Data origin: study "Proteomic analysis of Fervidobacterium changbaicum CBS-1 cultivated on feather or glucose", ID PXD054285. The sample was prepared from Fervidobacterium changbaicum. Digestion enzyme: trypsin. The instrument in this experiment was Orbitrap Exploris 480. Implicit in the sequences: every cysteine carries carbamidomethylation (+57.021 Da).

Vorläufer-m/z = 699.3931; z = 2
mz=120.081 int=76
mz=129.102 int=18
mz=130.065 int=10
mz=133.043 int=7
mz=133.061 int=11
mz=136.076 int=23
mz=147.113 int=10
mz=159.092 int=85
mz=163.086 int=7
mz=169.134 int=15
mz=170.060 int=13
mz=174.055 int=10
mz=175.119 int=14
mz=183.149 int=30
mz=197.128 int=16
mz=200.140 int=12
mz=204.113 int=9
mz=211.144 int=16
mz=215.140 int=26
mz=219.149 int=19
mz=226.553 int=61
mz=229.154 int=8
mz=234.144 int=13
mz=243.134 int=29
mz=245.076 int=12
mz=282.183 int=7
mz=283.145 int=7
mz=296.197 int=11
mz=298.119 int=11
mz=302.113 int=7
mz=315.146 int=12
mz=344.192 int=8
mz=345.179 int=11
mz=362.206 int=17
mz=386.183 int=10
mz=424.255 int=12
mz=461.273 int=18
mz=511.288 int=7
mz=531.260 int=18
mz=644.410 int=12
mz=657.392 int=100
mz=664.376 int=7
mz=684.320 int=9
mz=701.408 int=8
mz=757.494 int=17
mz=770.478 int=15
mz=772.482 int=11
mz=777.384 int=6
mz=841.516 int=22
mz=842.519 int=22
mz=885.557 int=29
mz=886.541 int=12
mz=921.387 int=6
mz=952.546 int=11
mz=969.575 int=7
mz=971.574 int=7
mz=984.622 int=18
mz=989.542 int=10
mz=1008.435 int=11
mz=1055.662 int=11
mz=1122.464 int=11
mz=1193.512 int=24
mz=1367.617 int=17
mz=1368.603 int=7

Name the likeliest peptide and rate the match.
1. IEWQAIPVVQSK	0.99

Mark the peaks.
y1-H2O (129.102); y1 (147.113); W immonium (159.092); a2 (215.140); y2 (234.144); b2 (243.134); internal-AIP (282.183); internal-PVV (296.197); y3-H2O (344.192); y3-NH3 (345.179); y3 (362.206); internal-WQA (386.183); internal-PVVQ (424.255); y4 (461.273); internal-PVVQS (511.288); y6 (657.392); y7 (770.478); y8 (841.516); y8 isotope (842.519); y9-NH3 (952.546); y9 (969.575)